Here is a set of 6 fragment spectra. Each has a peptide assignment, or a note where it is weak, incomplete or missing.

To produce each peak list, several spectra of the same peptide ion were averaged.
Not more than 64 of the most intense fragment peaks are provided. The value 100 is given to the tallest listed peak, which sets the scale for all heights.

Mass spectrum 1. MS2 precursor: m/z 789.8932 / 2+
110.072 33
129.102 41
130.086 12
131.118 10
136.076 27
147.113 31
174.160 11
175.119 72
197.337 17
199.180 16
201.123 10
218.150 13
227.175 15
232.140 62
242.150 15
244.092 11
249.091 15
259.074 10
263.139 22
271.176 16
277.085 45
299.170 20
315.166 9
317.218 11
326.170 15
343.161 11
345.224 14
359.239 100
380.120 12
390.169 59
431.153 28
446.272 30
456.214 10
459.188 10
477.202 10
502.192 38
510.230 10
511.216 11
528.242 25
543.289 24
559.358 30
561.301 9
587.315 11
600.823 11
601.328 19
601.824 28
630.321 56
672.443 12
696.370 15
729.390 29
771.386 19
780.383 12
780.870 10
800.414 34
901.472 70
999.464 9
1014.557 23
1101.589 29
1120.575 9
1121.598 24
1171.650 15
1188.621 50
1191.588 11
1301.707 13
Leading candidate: VSGGSDEM[+15.9949]QILTLGR
Probability: 99%
Peaks accounted for: y1 at 175.119, y2 at 232.140, y4 at 446.272, y5 at 559.358, y3 at 345.224, y6 at 672.443

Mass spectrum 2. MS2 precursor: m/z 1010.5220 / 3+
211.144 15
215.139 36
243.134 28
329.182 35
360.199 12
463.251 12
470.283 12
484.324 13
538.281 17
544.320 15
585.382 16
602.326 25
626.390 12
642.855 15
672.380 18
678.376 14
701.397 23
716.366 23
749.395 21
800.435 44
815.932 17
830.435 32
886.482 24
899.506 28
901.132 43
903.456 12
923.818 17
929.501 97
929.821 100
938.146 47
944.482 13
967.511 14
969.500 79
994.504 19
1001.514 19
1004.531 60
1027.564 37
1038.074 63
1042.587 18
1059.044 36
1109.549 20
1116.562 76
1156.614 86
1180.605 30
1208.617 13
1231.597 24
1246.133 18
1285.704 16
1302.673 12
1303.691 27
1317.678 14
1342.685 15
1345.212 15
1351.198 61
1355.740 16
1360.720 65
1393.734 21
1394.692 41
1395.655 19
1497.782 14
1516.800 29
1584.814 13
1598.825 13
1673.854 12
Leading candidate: TVQPLMKDGAALGYSHGFNIVEVGEQIR
Probability: 99%
Peaks accounted for: y8 at 929.501, y10 at 1156.614, y21++ at 1116.562, y12 at 1360.720, y25++ at 1351.198, precursor-H2O+++ at 1004.531, y25+++ at 901.132, y20++ at 1059.044, b3 at 329.182, y7 at 830.435, y22++ at 1180.605, y11 at 1303.691, y5 at 602.326, y6 at 701.397, y13++ at 749.395, b19++ at 994.504, y23++ at 1246.133, y9 at 1042.587, y11-H2O at 1285.704, int. PL at 211.144, y13 at 1497.782, y14 at 1584.814, b12-NH3 at 1208.617, int. PLMK at 470.283, y24++ at 1302.673

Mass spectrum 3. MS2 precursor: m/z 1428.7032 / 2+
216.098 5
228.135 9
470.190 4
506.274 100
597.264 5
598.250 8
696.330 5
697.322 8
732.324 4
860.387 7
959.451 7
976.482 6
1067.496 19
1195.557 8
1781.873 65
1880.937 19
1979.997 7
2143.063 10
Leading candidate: VQNTN[+0.9840]GVYVVPAFTGLGAPYWDPYAR
Probability: 70%
Not ruled out: VQN[+0.9840]TNGVYVVPAFTGLGAPYWDPYAR [20%]
Localization is not certain.
Peaks accounted for, taking the likeliest candidate: y4 at 506.274, y16 at 1781.873, y8 at 1067.496, y17 at 1880.937, y19 at 2143.063, b2 at 228.135, y10 at 1195.557, b7-NH3 at 697.322, b6-NH3 at 598.250, y18 at 1979.997, b8-NH3 at 860.387, b9-NH3 at 959.451, b9 at 976.482, b6-H2O at 597.264, b7-H2O at 696.330, int. NT at 216.098

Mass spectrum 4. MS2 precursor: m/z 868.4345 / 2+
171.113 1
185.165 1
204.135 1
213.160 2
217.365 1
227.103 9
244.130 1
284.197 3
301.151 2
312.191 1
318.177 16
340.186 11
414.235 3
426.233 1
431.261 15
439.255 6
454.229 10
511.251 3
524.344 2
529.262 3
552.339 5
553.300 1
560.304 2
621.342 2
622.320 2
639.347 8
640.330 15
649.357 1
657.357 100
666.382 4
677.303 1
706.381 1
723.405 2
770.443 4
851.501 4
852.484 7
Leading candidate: VALVPTM[+15.9949]GNLHDGHMK
Probability: 40%
Not ruled out: VALVPTMGNLHDGHM[+15.9949]K [20%]
Localization is not certain.
Peaks accounted for, taking the likeliest candidate: y4-H2O at 454.229, b3 at 284.197, y12++ at 677.303, b2 at 171.113

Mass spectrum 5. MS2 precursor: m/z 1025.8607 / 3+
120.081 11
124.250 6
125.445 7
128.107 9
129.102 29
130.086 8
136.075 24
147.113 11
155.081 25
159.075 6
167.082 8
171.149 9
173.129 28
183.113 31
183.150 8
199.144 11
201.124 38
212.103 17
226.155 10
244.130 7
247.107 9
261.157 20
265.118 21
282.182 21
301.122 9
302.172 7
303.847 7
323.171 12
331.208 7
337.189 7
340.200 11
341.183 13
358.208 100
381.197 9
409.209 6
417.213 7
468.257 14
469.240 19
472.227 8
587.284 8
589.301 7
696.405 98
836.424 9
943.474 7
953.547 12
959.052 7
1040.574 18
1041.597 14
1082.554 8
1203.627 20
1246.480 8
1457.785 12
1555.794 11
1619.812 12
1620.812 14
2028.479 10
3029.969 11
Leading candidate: VTVTGMGM[+15.9949]VMRPITEPGVYSSGIPLQPNK
Probability: 40%
Not ruled out: VTVTGMGMVM[+15.9949]RPITEPGVYSSGIPLQPNK [35%]; VTVTGM[+15.9949]GMVMRPITEPGVYSSGIPLQPNK [15%]
Localization is not certain.
Peaks accounted for, taking the likeliest candidate: y3 at 358.208, y6 at 696.405, b2 at 201.124, b2-H2O at 183.113, y1-H2O at 129.102, a2 at 173.129, int. PG at 155.081, immonium Y at 136.075, b3-H2O at 282.182, y2 at 261.157, y11 at 1203.627, y4-NH3 at 469.240, y10 at 1040.574, int. PN at 212.103, y4-H2O at 468.257, b15 isotope at 1620.812, y3-NH3 at 341.183, b15 at 1619.812, y9 at 953.547, y1 at 147.113, b15-CH4SO at 1555.794, y3-H2O at 340.200, y1-NH3 at 130.086, int. TVT at 302.172, y2-NH3 at 244.130, b6 at 589.301, int. PGVY at 417.213, int. TG at 159.075

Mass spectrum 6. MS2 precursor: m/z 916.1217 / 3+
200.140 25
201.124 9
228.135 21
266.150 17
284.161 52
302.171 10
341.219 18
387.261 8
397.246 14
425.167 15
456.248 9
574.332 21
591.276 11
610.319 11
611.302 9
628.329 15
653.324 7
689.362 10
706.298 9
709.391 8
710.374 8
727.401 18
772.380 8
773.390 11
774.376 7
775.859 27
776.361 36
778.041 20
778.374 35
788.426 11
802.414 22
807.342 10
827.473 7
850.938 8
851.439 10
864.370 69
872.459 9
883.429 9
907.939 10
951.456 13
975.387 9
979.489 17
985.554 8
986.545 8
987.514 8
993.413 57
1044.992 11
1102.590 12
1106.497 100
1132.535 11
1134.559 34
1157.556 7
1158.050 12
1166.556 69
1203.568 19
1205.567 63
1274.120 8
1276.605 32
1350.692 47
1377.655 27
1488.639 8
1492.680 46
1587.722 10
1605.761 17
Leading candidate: VTTIPFWHSM[+15.9949]EGELGKEVDSLAQR
Probability: 90%
Peaks accounted for: y20++ at 1166.556, b3-H2O at 284.161, y20-CH4SO++ at 1134.559, y5 at 574.332, b4-H2O at 397.246, y17++ at 951.456, y20-NH3++ at 1158.050, y10 at 1102.590, y7 at 788.426, b3 at 302.171, y6 at 689.362, b2 at 201.124, y20-H2O++ at 1157.556

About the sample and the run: Derived from Escherichia coli. MS/MS fragmentation: HCD.